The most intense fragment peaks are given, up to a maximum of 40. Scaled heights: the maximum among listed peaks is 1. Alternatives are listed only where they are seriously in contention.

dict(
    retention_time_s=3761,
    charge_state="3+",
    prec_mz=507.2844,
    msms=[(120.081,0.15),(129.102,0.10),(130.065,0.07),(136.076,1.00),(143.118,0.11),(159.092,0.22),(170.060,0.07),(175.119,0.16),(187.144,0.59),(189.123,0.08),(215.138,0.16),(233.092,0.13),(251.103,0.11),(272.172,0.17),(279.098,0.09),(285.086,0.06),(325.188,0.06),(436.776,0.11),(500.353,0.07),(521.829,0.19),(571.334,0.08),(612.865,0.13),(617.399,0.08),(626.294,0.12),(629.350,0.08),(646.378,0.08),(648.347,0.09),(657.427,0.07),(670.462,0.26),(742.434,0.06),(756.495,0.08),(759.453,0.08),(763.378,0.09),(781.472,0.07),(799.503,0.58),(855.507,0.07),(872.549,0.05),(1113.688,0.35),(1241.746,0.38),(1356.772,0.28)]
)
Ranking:
  YDQAGILLAFRPR, very high, 99%
Modified residues: none; Theoretical neutral mass: 1518.8307 Da; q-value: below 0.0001; From protein: Uncharacterized protein (SMACR_01072, A0A8S8ZLU2); Residues: 119-131; Species: Sordaria macrospora; Order not fixed by the main ion series: G5-I6, A9-R11
Assignments: 175.119 -> y1, 272.172 -> y2, 646.378 -> y5, 759.453 -> y6, 872.549 -> y7, 436.776 -> y7^2, 521.829 -> y9^2, 1113.688 -> y10, 1241.746 -> y11, 1356.772 -> y12, 279.098 -> b2, 629.350 -> y5-NH3, 742.434 -> y6-NH3, 612.865 -> y11-NH3^2, 251.103 -> a2, 120.081 -> F immonium, 136.076 -> Y immonium

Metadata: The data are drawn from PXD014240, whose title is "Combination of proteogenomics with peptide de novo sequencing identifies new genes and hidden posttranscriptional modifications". The sample material stems from Sordaria macrospora. The sample: strain: R19027 (wild type); genotype: wild type; genome: PRJNA391581; material: mycelium; time: 7 days; medium: BMM liquid medium; method: trypsin digestion, pH 8. Cleaved with trypsin.